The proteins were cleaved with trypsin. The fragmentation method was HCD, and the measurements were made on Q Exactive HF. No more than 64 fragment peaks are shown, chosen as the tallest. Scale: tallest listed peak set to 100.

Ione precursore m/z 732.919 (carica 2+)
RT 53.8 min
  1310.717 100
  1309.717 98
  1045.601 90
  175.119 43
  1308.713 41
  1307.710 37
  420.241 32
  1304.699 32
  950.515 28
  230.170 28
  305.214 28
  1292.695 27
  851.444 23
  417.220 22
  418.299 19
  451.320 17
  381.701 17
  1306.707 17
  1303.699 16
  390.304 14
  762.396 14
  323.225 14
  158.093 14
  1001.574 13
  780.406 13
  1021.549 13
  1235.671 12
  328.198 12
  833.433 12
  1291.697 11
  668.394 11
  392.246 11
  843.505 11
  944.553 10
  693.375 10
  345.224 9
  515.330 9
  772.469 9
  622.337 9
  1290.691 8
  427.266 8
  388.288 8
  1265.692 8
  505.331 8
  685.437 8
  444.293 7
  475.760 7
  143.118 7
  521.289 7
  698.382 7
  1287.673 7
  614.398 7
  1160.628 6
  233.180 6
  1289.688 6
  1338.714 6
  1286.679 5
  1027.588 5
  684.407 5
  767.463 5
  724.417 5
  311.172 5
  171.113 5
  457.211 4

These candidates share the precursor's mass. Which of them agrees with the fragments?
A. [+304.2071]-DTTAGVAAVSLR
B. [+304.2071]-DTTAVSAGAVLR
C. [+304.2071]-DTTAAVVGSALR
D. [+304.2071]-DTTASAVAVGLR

The answer is D, [+304.2071]-DTTASAVAVGLR.

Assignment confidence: 99%
Annotation: [(158.093, "y1-NH3"), (175.119, "y1"), (305.214, "whole tag"), (328.198, "y3-NH3"), (345.224, "y3"), (392.246, "a1"), (420.241, "b1"), (427.266, "y4-NH3"), (444.293, "y4"), (515.330, "y5"), (521.289, "b2"), (614.398, "y6"), (622.337, "b3"), (685.437, "y7"), (693.375, "b4"), (762.396, "b5-H2O"), (772.469, "y8"), (780.406, "b5"), (833.433, "b6-H2O"), (843.505, "y9"), (851.444, "b6"), (944.553, "y10"), (950.515, "b7"), (1021.549, "b8"), (1027.588, "y11-H2O"), (1045.601, "y11")]